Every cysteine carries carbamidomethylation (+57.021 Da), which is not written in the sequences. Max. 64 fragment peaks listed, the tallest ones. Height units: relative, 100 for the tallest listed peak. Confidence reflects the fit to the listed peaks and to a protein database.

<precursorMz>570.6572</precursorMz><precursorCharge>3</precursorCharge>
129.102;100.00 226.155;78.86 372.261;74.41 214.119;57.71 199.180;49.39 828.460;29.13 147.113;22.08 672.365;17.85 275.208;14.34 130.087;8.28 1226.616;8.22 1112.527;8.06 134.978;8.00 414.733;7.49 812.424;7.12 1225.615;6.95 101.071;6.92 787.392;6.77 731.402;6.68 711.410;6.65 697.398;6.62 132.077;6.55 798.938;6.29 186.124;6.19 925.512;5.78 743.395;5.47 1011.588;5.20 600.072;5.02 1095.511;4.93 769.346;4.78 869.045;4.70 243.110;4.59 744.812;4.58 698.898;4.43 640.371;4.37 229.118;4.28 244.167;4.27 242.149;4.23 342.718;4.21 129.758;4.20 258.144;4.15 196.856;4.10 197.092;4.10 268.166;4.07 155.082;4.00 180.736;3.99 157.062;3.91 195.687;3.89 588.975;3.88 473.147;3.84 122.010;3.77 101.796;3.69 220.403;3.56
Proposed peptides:
- ILQERAVLDANDPKK 99%
Calculated mass: 1708.9472 Da; Precursor error: +1.5 ppm; Share of listed intensity explained: 47%; Backbone bonds with an ion: 8 of 14; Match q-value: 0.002; Protein match: Sterol-4-alpha-carboxylate 3-dehydrogenase, decarboxylating (Nsdhl, Q9R1J0); Protein's organism: Mus musculus; Precursor neutral mass: 1708.950 Da; Order taken from the database: L2-R5, V7-L8, A10-D12
Peak labels:
imm. Q	101.071
y1-H2O	129.102
y1-NH3	130.087
y1	147.113
a2	199.180
y2	275.208
y3	372.261
b5	640.371
y6	672.365
b6	711.410
y7	787.392
y14 2+	798.938

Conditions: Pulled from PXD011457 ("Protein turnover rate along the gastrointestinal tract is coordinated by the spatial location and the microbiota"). This sample is of Mus musculus origin. Recorded for this sample: fraction: SAX fraction pH 11. Peptides were generated by digestion with trypsin. The peptide ions were fragmented by HCD.